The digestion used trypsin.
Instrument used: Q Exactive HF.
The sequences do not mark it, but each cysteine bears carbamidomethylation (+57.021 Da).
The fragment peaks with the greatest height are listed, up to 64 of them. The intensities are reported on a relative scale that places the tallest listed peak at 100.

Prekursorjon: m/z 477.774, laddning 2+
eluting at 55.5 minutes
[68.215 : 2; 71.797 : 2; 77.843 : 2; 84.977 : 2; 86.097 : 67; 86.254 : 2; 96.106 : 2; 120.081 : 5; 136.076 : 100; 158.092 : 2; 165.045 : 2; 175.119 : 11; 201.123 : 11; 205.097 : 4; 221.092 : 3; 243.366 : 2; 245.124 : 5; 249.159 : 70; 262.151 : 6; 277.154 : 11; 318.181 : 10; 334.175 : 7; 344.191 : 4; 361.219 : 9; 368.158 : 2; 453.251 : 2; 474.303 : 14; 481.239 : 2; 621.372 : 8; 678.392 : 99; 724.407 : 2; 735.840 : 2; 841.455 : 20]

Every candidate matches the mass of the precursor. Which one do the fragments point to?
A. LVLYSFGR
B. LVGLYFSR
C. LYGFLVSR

C
Counting the matched b and y ions gives 2 for A, 3 for B and 10 for C.

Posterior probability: 99%
Assignments: 175.119 (y1) | 262.151 (y2) | 361.219 (y3) | 474.303 (y4) | 621.372 (y5) | 678.392 (y6) | 841.455 (y7) | 277.154 (b2) | 334.175 (b3) | 481.239 (b4) | 158.092 (y1-17) | 245.124 (y2-17) | 344.191 (y3-17) | 249.159 (a2) | 453.251 (a4) | 205.097 (int(GF)) | 221.092 (int(YG)) | 318.181 (int(GFL)) | 368.158 (int(YGF)) | 86.097 (imm(L/I)) | 120.081 (imm(F)) | 136.076 (imm(Y))